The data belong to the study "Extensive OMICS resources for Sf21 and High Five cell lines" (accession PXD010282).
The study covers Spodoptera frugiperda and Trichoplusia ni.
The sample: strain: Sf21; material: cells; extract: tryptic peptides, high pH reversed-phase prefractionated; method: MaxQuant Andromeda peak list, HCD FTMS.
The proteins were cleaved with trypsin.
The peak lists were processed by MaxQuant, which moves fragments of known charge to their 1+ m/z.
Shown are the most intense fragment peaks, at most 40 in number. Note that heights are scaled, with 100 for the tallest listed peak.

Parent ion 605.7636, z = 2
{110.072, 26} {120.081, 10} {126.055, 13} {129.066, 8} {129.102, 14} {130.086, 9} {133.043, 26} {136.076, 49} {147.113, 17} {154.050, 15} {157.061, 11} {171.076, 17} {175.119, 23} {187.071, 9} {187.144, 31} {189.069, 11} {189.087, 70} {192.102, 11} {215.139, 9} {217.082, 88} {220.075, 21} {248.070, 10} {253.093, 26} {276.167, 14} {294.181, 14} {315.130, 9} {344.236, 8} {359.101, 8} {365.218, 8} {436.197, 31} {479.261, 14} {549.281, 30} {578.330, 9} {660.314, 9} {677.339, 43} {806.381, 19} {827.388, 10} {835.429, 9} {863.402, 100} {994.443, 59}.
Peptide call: SEMGEQLC(+57.02)TR - 99%
Mods: carbamidomethylation on C8 | Chemical formula: C46H79N15O19S2 | Precursor error: +0.7 ppm | Bond coverage: 8 of 9 | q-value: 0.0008 | Precursor neutral mass: 1209.513 Da | Order not shown by the fragments: S1-E2
Annotation:
- 863.402: y7
- 217.082: b2
- 189.087: a2
- 994.443: y8
- 677.339: y5
- 436.197: y3
- 549.281: y4
- 133.043: imm. C(cam)
- 175.119: y1
- 806.381: y6
- 276.167: y2
- 189.069: int(MG)
- 315.130: int(GEQ)
- 187.071: int(GE)
- 660.314: y5-NH3